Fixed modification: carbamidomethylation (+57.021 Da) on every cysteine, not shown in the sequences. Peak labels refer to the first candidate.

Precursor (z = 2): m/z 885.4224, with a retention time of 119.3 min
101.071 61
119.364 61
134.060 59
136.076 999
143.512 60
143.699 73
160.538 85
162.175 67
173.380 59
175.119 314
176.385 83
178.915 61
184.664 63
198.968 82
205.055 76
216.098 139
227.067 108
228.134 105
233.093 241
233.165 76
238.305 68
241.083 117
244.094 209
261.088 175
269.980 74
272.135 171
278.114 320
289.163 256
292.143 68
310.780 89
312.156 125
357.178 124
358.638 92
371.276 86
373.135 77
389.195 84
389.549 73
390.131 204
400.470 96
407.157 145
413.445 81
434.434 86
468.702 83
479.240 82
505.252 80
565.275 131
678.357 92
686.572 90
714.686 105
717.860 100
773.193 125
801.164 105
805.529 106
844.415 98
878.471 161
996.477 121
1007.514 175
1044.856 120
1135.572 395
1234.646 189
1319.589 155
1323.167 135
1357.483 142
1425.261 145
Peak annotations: 101.07 is imm(Q), 136.08 is imm(Y), 175.12 is y1, 216.10 is int(NE-CO), 228.13 is int(VQ), 244.09 is int(NE), 261.09 is b2-NH3, 272.14 is y2-NH3, 278.11 is b2, 289.16 is y2, 357.18 is int(EVQ), 373.14 is int(NEE), 390.13 is b3-NH3, 407.16 is b3, 565.28 is y4, 678.36 is y5, 878.47 is y7, 1007.51 is y8, 1135.57 is y9, 1234.65 is y10
Assignment: YNEEVQESLIFENR, probability 99%
Modified residues: none
Calculated mass: 1768.8268 Da
Precursor mass error: +2.0 ppm
Bond coverage: 10 of 13
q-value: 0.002
Protein's organism: Mytilus galloprovincialis
Measured neutral mass: 1768.830 Da
Order not shown by the fragments: Y1-N2, S8-L9, F11-E12

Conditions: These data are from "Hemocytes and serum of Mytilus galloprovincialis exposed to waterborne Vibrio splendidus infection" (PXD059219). This one is from Mytilus galloprovincialis. The sample: run type: fraction series; material: hemocytes; tmt mix: 5 control and 5 Vibrio splendidus infected pools; fraction: high pH fraction 1. Proteins were proteolysed with trypsin. The instrument used was LTQ Orbitrap Elite.